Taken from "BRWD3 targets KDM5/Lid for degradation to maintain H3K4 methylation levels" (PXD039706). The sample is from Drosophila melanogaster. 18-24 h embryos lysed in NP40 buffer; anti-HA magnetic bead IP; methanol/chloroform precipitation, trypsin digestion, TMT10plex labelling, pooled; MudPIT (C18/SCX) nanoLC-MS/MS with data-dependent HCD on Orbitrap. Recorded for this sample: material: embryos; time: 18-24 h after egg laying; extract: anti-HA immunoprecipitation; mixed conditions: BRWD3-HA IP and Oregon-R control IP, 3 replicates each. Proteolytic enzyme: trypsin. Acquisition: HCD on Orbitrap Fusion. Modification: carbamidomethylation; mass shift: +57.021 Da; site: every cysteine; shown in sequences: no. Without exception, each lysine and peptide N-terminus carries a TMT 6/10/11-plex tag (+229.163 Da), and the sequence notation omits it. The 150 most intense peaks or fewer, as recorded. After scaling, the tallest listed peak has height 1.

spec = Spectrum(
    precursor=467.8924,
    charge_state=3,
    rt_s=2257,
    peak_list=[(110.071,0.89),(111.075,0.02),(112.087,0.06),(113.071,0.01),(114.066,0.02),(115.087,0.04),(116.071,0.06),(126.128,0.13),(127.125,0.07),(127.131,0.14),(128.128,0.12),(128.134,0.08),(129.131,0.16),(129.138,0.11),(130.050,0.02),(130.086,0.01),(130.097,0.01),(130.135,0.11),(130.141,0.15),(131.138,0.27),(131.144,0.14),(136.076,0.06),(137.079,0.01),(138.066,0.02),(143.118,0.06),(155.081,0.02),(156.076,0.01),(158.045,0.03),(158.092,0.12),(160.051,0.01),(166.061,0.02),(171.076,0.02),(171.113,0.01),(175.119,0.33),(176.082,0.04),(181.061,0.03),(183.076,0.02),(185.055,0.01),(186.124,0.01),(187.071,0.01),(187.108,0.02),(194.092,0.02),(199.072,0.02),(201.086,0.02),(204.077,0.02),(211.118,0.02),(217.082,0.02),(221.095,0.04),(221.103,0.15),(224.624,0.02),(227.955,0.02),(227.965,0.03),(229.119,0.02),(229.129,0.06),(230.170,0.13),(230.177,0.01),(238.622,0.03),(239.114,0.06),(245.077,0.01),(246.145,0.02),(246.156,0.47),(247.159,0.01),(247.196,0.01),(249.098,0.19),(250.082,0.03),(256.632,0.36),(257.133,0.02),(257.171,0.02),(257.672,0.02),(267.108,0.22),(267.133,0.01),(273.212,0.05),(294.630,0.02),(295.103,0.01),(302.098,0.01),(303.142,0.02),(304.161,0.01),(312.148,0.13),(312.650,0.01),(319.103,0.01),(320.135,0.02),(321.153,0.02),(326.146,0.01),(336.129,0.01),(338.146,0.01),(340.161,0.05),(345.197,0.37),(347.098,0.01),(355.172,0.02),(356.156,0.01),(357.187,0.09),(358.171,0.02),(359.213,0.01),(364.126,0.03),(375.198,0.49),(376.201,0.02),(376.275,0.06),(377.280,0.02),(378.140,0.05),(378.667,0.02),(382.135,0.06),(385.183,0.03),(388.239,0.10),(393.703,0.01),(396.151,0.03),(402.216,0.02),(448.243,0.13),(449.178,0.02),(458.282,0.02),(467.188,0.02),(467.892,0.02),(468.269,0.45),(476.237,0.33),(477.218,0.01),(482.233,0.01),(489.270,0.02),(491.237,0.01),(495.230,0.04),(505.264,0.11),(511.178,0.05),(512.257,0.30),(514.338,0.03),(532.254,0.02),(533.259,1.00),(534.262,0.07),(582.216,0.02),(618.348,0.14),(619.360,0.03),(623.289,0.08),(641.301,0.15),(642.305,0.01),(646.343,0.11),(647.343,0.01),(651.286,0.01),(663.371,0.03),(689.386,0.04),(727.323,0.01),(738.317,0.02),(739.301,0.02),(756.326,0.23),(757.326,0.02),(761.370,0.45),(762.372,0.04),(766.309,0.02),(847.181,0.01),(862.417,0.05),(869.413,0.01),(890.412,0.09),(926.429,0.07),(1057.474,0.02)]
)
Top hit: DMGIDEHEAR
Assignment confidence: confident, 99%
Other possibilities: -
Modifications: only the fixed ones; Precursor error: -0.2 ppm; Matched intensity: 81%; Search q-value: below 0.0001; Residues the ladder does not order: none
Labelled peaks: 110.07 = H immonium, 111.08 = H immonium M+1, 112.09 = R-NH3 immonium, 126.13 = reporter ion, 127.13 = reporter ion, 127.13 = reporter ion, 128.13 = reporter ion, 128.13 = reporter ion, 129.13 = reporter ion, 129.14 = reporter ion, 130.14 = reporter ion, 130.14 = reporter ion, 131.14 = reporter ion, 131.14 = reporter ion, 143.12 = int. GI-CO, 158.09 = y1-NH3, 171.11 = int. GI, 175.12 = y1, 183.08 = int. EA-H2O, 201.09 = int. EA, 217.08 = int. DE-CO, 229.12 = int. ID, 229.13 = y2-NH3, 230.17 = whole tag, 239.11 = int. EH-CO, 245.08 = int. DE, 246.16 = y2, 247.16 = y2 M+1, 249.10 = int. EH-H2O, 256.63 = y4++, 257.13 = y4++ M+1, 267.11 = int. EH, 312.15 = y5-H2O++, 312.65 = y5-H2O++ M+1, 320.14 = int. HEA-H2O, 321.15 = y5++, 338.15 = int. HEA, 345.20 = b1, 357.19 = y3-H2O, 358.17 = y3-NH3, 364.13 = int. DEH-H2O, 375.20 = y3, 376.20 = y3 M+1, 378.14 = int. EHE-H2O, 378.67 = y6++, 382.14 = int. DEH, 396.15 = int. EHE, 448.24 = a2, 467.19 = int. EHEA, 467.89 = precursor+++, 476.24 = b2, 495.23 = y4-NH3, 505.26 = a3, 511.18 = int. DEHE, 512.26 = y4, 533.26 = b3, 534.26 = b3 M+1, 618.35 = a4, 623.29 = y5-H2O, 641.30 = y5, 642.31 = y5 M+1, 646.34 = b4, 647.34 = b4 M+1, 738.32 = y6-H2O, 739.30 = y6-NH3, 756.33 = y6, 757.33 = y6 M+1, 761.37 = b5, 762.37 = b5 M+1, 862.42 = a6, 869.41 = y7, 890.41 = b6, 926.43 = y8, 1057.47 = y9